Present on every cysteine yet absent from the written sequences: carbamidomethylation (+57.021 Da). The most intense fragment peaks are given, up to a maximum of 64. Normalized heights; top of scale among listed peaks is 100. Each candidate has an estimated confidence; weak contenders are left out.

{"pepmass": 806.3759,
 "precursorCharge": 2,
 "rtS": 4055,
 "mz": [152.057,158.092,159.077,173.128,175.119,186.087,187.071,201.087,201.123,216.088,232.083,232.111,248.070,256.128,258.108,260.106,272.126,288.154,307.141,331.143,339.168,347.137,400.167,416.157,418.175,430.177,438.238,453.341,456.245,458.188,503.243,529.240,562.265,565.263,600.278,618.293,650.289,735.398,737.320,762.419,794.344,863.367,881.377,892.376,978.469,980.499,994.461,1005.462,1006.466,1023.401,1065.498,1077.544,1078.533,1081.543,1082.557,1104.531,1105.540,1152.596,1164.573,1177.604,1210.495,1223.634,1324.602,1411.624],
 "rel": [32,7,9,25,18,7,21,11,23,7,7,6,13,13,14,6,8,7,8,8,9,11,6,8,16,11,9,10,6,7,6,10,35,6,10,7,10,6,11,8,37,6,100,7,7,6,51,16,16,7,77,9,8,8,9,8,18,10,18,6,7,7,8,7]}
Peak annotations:
y(1)+ +R 175.119
y(6)+ 650.289
y(7)+ +S 737.320
y(8)+ +G 794.344
y(9)+ +S 881.377
y(10)+ +I 994.461
y(11)+ +A 1065.498
y(12)+ +V 1164.573
y(13)+ +C 1324.602
y(14)+ +S 1411.624
b(2)+ +SL 201.123
b(3)+ +S 288.154
b(6)+ +CVA 618.293
y(1)-NH3+ 158.092
y(3)-NH3+ 418.175
y(9)-H2O+ 863.367
b(4)-H2O+ 430.177
b(5)-H2O+ 529.240
b(6)-H2O+ 600.278
a(2)+ 173.128
int. GT 159.077
int. CV-CO 232.111
int. SC 248.070
int. CV 260.106
int. CVA 331.143
int. SCV 347.137
Leading candidate: SLSCVAISGSGTGMER
Confidence: almost certain
PTMs: only the fixed ones
Calculated monoisotopic mass: 1610.7392 Da
Precursor error: -1.2 ppm
Cleavages seen: 10 of 15
Taxon: Ruegeria pomeroyi

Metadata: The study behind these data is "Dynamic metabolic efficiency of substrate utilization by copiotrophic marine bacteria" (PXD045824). The study covers Alteromonas macleodii and Ruegeria pomeroyi DSS-3. The protease here was trypsin. Measurements were performed with Orbitrap Fusion as the instrument.